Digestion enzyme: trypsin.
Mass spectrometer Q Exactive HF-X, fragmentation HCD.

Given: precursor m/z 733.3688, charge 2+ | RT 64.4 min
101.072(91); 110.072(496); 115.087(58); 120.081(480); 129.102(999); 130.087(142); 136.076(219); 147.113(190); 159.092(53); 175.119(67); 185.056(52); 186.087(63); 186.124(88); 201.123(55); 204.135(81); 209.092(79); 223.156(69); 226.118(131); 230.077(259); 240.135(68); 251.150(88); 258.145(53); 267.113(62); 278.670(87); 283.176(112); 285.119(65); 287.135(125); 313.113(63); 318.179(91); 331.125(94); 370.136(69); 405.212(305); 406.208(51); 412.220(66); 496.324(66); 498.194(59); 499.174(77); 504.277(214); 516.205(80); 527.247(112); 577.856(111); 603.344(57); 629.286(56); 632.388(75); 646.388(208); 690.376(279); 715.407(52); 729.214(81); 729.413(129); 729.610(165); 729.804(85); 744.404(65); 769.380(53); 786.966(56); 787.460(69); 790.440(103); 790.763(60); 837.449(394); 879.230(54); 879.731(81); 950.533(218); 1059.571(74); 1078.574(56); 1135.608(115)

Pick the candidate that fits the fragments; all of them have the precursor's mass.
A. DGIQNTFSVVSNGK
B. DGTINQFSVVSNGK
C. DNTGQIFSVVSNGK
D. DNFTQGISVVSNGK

C fits best. Matched ions (b and y): 9 for A, 9 for B, 15 for C and 8 for D.

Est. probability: 99%
Labelled peaks: 147.113: y1; 204.135: y2; 318.179: y3; 405.212: y4; 504.277: y5; 603.344: y6; 690.376: y7; 837.449: y8; 950.533: y9; 1078.574: y10; 1135.608: y11; 230.077: b2; 331.125: b3; 516.205: b5; 629.286: b6; 129.102: y1-H2O; 130.087: y1-NH3; 186.124: y2-H2O; 313.113: b3-H2O; 370.136: b4-H2O; 498.194: b5-H2O; 499.174: b5-NH3; 186.087: internal GQ; 287.135: internal TGQ; 101.072: imm. Q; 120.081: imm. F